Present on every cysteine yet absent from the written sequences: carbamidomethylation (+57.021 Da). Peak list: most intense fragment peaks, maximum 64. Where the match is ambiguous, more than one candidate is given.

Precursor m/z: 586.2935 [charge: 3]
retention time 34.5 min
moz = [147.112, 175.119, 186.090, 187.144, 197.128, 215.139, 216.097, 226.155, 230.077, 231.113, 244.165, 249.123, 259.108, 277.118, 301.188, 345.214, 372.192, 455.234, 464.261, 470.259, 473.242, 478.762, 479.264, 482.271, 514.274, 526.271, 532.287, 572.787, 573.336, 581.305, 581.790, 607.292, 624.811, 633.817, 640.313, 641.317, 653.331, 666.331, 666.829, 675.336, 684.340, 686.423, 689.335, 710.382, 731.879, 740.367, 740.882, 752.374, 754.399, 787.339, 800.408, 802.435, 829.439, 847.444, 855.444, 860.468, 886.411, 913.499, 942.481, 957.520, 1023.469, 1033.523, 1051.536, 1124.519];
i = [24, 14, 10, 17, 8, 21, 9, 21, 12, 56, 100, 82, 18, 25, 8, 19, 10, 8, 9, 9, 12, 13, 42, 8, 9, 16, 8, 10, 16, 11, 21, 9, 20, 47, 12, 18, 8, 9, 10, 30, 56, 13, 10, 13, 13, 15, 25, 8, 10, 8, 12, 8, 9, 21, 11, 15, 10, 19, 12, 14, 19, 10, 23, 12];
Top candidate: EFLTSQGFHEVHTPK [almost certain, 99%]
Modifications: none
Monoisotopic mass: 1755.8580 Da
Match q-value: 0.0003
Measured neutral mass: 1755.859 Da
Assignments:
y1 147.112
internal-LT-CO 187.144
internal-LT-H2O 197.128
internal-LT 215.139
internal-SQ 216.097
y2-H2O 226.155
y2 244.165
a2 249.123
b2-H2O 259.108
b2 277.118
y3 345.214
b3-H2O 372.192
y4-H2O 464.261
b4-H2O 473.242
y4 482.271
y9++ 526.271
y10-NH3++ 581.790
y11-H2O++ 624.811
y11++ 633.817
y12-H2O++ 675.336
y12++ 684.340
y6 710.382
y13-H2O++ 731.879
y13++ 740.882
y7-H2O 829.439
y7 847.444
y9-H2O 1033.523
y9 1051.536

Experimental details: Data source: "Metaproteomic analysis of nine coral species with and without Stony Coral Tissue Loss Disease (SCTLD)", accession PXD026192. Sample conditions: organism: Dichocoenia stokesii; material: coral nubbin (tissue with skeleton). enzyme=trypsin. Acquisition was done on Orbitrap Fusion Lumos.